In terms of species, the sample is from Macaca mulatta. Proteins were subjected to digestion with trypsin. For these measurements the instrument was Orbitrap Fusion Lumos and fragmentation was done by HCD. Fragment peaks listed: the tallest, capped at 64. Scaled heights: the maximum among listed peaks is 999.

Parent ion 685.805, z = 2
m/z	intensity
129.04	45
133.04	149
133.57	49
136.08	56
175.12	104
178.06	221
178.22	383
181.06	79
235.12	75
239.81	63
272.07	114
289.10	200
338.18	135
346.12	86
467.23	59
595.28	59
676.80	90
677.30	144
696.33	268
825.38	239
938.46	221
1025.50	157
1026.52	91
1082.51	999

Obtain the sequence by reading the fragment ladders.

For the precursor at m/z 685.805 in charge state 2+, the neutral mass is 1369.595 Da.

For the y series, read from the C-terminus and start from water plus a proton (19.018):
y1 175.12: +156.10 = R
y2 338.18: +163.06 = Y
y3 467.23: +129.05 = E
y4 595.28: +128.05 = Q
y5 696.33: +101.05 = T
y6 825.38: +129.05 = E
y7 938.46: +113.08 = L/I
y8 1025.50: +87.04 = S
y9 1082.51: +57.01 = G
Remainder from the last y ion to MH+: 288.09 = maybe C(+57.02) + Q; order not shown

b ladder from the N-terminus, baseline proton = 1.007:
b2 289.10: +288.09 = maybe C(+57.02) + Q; order not shown
b3 346.12: +57.02 = G

So far the sequence reads <gap 288.09>GSLETQEYR, with masses in place of the unread parts. L is written for L/I.

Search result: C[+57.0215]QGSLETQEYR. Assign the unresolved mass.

C[+57.0215]Q accounts for the 288.09 gap (calc. 288.089).
Its calculated mass is 1369.593 Da, and the precursor gives 1369.595.

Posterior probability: 99%
Fragment annotation: {"y1": 175.12, "y2": 338.18, "y3": 467.23, "y4": 595.28, "y5": 696.33, "y6": 825.38, "y7": 938.46, "y8": 1025.50, "y9": 1082.51, "b2": 289.10, "b3": 346.12, "b2-NH3": 272.07, "a1": 133.04, "precursor-H2O^2+": 676.80, "precursor-NH3^2+": 677.30, "Y immonium": 136.08}